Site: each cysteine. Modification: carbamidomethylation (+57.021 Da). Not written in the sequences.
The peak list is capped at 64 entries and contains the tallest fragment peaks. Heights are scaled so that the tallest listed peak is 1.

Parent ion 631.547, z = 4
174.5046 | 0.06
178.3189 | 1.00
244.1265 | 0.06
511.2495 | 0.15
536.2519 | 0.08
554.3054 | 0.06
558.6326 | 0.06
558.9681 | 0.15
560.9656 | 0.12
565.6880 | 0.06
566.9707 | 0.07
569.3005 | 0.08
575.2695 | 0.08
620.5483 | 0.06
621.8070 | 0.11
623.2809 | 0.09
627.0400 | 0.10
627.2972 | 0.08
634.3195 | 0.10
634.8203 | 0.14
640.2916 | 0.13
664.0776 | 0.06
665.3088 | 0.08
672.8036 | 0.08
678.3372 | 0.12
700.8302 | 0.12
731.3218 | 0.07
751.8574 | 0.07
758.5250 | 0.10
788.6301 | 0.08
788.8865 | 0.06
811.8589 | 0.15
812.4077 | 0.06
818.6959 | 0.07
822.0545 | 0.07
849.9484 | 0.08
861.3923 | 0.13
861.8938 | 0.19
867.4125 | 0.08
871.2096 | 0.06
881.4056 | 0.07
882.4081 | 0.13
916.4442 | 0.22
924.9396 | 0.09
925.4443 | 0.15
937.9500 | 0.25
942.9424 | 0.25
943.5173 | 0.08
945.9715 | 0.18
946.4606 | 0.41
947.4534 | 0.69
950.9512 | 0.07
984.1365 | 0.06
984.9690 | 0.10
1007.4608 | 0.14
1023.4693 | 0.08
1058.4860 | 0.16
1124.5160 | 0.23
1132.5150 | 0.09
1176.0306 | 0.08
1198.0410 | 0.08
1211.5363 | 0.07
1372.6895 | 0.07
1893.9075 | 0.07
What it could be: {"VGSSYETPGQTGLSHALEHM(ox)MFK": "high"}
Mods: oxidation on M20; Molecular formula: C109H167N29O36S2; Cleavages seen: 9 of 22; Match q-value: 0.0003; Residues the ladder does not order: V1-G2, S4-Y5, T7-Q10, G12-E18, M21-K23
Peak identities: 244.1265 = b3, 511.2495 = c5, 627.0400 = p-H2O(4+), 640.2916 = c6, 700.8302 = z12(2+), 916.4442 = c18(2+), 942.9424 = z17(2+), 950.9512 = y17(2+), 984.9690 = c19(2+), 1007.4608 = z18(2+), 1023.4693 = c10, 1058.4860 = c20(2+), 1124.5160 = c11, 1132.5150 = z20(2+), 1176.0306 = z21(2+)

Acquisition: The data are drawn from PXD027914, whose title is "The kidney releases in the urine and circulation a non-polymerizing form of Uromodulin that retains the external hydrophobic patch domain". Proteins were digested with trypsin. Fragmentation type: EThcD.